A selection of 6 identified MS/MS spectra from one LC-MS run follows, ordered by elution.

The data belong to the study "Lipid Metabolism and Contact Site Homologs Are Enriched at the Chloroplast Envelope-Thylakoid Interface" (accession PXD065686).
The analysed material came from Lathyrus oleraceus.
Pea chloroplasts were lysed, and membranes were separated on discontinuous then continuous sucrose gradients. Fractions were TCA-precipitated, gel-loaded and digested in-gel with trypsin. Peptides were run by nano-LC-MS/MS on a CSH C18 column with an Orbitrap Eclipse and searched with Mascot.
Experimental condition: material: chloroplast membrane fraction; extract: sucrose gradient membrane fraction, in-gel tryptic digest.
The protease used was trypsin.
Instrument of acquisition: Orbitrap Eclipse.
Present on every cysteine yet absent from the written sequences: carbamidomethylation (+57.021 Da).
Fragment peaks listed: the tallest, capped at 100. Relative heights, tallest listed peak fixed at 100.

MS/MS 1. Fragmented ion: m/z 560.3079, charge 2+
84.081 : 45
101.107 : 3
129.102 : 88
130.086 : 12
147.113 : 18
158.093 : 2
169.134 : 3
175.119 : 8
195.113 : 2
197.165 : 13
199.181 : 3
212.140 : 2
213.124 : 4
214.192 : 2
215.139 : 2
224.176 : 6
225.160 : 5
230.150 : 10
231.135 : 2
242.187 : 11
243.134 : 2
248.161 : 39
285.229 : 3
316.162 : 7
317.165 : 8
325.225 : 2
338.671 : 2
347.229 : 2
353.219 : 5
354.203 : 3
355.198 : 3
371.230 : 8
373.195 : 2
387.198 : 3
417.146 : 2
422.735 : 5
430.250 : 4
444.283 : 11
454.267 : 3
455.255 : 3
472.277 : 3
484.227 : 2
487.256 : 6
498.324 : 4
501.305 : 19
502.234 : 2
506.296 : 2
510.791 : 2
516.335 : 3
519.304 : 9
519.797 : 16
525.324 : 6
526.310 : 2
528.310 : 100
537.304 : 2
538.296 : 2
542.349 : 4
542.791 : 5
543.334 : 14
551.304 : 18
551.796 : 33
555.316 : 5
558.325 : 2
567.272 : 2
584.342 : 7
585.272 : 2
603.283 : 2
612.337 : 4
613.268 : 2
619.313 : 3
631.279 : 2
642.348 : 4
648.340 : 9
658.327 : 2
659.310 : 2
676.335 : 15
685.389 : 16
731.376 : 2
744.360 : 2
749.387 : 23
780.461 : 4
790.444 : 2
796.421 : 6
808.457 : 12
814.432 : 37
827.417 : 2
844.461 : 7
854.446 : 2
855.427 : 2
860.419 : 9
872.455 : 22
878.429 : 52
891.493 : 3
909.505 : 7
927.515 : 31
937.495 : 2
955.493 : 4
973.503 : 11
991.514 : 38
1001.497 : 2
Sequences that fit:
#1 KLETM[Oxidation]GPVTK [0.99]
Peak labels:
  147.11 y1
  248.16 y2
  347.23 y3
  444.28 y4
  501.31 y5
  648.34 y6
  749.39 y7
  878.43 y8
  991.51 y9
  242.19 b2
  371.23 b3
  472.28 b4
  619.31 b5
  676.34 b6
  338.67 b6^2
  387.20 b7^2
  872.46 b8
  973.50 b9
  487.26 b9^2
  129.10 y1-18
  130.09 y1-17
  230.15 y2-18
  231.14 y2-17
  584.34 y6-64
  316.16 y6-17^2
  685.39 y7-64
  731.38 y7-18
  814.43 y8-64
  860.42 y8-18
  927.52 y9-64
  224.18 b2-18
  225.16 b2-17
  353.22 b3-18
  354.20 b3-17
  454.27 b4-18
  455.26 b4-17
  555.32 b5-64
  612.34 b6-64
  658.33 b6-18
  659.31 b6-17
  808.46 b8-64
  854.45 b8-18
  855.43 b8-17
  909.51 b9-64
  955.49 b9-18
  101.11 a1
  214.19 a2
  844.46 a8
  528.31 parent-64^2
  551.30 parent-18^2
  551.80 parent-17^2
  215.14 int(LE-28)
  243.13 int(LE)
  355.20 int(GPVT)
  84.08 K-17 immonium

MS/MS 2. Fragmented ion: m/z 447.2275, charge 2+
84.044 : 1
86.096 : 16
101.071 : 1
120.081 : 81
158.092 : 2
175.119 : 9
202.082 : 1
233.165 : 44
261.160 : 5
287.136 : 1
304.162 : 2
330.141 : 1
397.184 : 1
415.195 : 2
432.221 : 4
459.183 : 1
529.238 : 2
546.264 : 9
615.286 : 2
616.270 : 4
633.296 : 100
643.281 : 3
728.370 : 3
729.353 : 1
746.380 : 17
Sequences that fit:
#1 FLSNQER [0.99]
Peak labels:
  175.12 y1
  304.16 y2
  432.22 y3
  546.26 y4
  633.30 y5
  746.38 y6
  261.16 b2
  158.09 y1-17
  287.14 y2-17
  415.20 y3-17
  529.24 y4-17
  615.29 y5-18
  616.27 y5-17
  728.37 y6-18
  729.35 y6-17
  233.17 a2
  202.08 int(SN)
  330.14 int(SNQ)
  459.18 int(SNQE)
  84.04 E-18 immonium
  86.10 L/I immonium
  101.07 Q immonium
  120.08 F immonium

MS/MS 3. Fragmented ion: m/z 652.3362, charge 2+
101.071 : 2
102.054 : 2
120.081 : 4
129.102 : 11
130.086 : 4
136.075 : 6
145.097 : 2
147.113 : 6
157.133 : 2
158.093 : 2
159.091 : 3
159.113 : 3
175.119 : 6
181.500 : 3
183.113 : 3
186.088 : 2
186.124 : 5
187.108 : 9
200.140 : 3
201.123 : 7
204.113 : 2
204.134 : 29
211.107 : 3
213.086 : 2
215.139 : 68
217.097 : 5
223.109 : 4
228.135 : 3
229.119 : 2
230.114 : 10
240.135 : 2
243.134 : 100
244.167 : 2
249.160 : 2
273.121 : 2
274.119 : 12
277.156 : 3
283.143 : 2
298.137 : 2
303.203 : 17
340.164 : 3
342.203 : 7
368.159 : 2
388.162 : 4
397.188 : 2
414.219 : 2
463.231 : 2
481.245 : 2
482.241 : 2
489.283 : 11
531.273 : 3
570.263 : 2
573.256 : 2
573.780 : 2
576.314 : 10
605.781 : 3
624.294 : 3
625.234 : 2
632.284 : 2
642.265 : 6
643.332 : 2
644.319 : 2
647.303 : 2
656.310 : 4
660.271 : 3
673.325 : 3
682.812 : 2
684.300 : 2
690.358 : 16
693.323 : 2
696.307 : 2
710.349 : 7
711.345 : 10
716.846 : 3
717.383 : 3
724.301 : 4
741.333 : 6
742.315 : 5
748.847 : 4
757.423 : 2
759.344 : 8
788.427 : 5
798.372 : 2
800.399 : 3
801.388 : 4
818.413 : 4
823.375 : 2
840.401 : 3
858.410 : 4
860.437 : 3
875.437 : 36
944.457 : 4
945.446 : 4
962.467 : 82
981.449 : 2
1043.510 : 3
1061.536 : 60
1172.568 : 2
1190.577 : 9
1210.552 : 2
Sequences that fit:
#1 IEVSGQNSWVGK [0.99]
Peak labels:
  147.11 y1
  204.13 y2
  303.20 y3
  489.28 y4
  576.31 y5
  690.36 y6
  818.41 y7
  875.44 y8
  962.47 y9
  1061.54 y10
  531.27 y10^2
  1190.58 y11
  243.13 b2
  342.20 b3
  129.10 y1-18
  130.09 y1-17
  186.12 y2-18
  187.11 y2-17
  673.33 y6-17
  800.40 y7-18
  801.39 y7-17
  858.41 y8-17
  944.46 y9-18
  945.45 y9-17
  1172.57 y11-18
  710.35 b7-18
  215.14 a2
  643.33 parent-18^2
  158.09 int(GQ-28)
  186.09 int(GQ)
  201.12 int(EV-28)
  211.11 int(EV-18)
  229.12 int(EV)
  273.12 int(SGQ)
  274.12 int(SW)
  388.16 int(NSW)
  101.07 Q immonium
  102.05 E immonium
  159.09 W immonium

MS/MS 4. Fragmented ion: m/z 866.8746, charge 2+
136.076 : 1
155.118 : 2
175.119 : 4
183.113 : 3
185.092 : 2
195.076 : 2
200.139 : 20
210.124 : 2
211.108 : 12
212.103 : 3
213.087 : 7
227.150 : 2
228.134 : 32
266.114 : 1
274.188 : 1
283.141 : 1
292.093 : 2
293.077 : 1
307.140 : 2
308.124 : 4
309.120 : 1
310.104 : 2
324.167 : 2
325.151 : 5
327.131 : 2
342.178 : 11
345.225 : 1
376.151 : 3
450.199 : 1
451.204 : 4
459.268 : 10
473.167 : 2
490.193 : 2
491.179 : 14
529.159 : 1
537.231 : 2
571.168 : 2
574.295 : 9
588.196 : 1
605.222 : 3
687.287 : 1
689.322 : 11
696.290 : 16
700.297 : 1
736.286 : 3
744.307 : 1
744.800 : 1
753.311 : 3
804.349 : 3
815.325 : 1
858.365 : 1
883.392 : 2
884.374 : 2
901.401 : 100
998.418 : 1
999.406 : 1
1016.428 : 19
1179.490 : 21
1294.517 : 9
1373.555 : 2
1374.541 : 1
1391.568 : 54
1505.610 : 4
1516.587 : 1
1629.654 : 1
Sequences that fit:
#1 NLNPDYDPDDDNAVR [0.99]
Peak labels:
  175.12 y1
  274.19 y2
  345.23 y3
  459.27 y4
  574.30 y5
  689.32 y6
  804.35 y7
  901.40 y8
  451.20 y8^2
  1016.43 y9
  1179.49 y10
  1294.52 y11
  1391.57 y12
  696.29 y12^2
  1505.61 y13
  753.31 y13^2
  228.13 b2
  342.18 b3
  883.39 y8-18
  884.37 y8-17
  998.42 y9-18
  999.41 y9-17
  1373.56 y12-18
  1374.54 y12-17
  687.29 y12-18^2
  744.31 y13-18^2
  744.80 y13-17^2
  210.12 b2-18
  211.11 b2-17
  324.17 b3-18
  325.15 b3-17
  537.23 b5-17
  700.30 b6-17
  815.33 b7-17
  200.14 a2
  858.37 parent-17^2
  185.09 int(PD-28)
  212.10 int(NP)
  213.09 int(PD)
  327.13 int(NPD)
  376.15 int(PDY)
  490.19 int(NPDY)
  491.18 int(PDYD)
  136.08 Y immonium

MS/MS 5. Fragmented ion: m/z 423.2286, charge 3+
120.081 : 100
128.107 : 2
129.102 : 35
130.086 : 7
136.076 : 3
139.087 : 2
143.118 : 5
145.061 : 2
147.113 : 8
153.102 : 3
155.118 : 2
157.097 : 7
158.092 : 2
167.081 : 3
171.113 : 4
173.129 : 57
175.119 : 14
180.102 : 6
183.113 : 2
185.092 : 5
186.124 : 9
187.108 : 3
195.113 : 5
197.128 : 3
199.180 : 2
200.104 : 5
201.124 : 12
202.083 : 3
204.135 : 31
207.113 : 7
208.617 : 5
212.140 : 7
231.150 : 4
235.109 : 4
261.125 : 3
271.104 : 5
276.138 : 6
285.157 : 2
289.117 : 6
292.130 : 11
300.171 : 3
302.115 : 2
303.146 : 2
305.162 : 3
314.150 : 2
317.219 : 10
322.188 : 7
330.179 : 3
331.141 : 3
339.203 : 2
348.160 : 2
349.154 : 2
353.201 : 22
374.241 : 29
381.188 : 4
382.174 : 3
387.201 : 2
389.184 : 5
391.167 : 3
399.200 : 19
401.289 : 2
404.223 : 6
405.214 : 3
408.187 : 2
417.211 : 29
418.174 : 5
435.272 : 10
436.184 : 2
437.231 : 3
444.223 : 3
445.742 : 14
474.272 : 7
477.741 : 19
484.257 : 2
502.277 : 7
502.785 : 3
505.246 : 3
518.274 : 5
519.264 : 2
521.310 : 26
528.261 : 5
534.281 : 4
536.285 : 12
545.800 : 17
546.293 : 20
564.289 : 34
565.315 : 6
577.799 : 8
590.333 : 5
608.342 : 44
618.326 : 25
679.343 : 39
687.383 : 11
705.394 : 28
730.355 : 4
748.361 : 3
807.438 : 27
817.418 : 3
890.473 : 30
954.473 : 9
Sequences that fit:
#1 ISIM[Oxidation]KDELFR [0.99]
Peak labels:
  175.12 y1
  322.19 y2
  435.27 y3
  679.34 y5
  807.44 y6
  404.22 y6^2
  954.47 y7
  477.74 y7^2
  534.28 y8^2
  577.80 y9^2
  201.12 b2
  417.21 b7^2
  158.09 y1-17
  305.16 y2-17
  890.47 y7-64
  445.74 y7-64^2
  545.80 y9-64^2
  183.11 b2-18
  173.13 a2
  348.16 int(SIM[Oxidation])
  391.17 int(M[Oxidation]KD)
  120.08 F immonium
Another precursor seems to contribute: KSGGSFPSFGLGK (3+), giving y1 147.11, y2 204.14, y3 317.22, b4 330.18, y4 374.24, y5 521.31, y6 608.34, y7 705.39, b8 748.36

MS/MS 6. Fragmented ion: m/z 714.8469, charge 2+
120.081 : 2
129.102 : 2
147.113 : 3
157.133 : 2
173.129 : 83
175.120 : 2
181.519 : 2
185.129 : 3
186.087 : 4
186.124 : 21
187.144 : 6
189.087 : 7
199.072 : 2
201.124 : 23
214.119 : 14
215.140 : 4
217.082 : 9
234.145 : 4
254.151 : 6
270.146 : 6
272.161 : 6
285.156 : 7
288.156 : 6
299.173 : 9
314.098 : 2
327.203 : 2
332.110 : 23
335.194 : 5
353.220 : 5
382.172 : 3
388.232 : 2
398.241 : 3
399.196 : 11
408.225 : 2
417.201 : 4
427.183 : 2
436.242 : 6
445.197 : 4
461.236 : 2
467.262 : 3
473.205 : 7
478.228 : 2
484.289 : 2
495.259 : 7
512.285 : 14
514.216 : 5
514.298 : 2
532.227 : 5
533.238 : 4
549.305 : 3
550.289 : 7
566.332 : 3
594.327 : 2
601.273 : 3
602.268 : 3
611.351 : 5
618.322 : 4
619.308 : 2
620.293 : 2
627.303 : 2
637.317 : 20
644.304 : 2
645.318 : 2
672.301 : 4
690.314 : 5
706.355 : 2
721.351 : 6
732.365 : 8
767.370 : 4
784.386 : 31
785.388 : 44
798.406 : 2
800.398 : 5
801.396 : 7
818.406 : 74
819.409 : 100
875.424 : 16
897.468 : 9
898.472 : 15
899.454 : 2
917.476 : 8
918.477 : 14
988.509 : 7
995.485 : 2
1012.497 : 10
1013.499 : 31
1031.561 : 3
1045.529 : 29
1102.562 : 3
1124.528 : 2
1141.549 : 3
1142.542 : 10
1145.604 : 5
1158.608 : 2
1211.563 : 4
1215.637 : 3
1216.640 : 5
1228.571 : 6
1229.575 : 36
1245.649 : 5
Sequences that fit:
#1 SLSEDIFSNTTSK [0.99]
Peak labels:
  147.11 y1
  234.15 y2
  335.19 y3
  436.24 y4
  550.29 y5
  637.32 y6
  784.39 y7
  897.47 y8
  1012.50 y9
  1141.55 y10
  1228.57 y11
  201.12 b2
  288.16 b3
  417.20 b4
  532.23 b5
  645.32 b6
  129.10 y1-18
  619.31 y6-18
  620.29 y6-17
  270.15 b3-18
  514.22 b5-18
  627.30 b6-18
  173.13 a2
  314.10 int(SED-18)
  332.11 int(SED)
  445.20 int(LSED)
  120.08 F immonium
Another precursor seems to contribute: NVANLVPPYDQAK (2+), giving b2 214.12, b3 285.16, y4 461.24, b5 512.29, b6 611.35, y6 721.35, y7 818.41, y8 917.48, y11 1215.64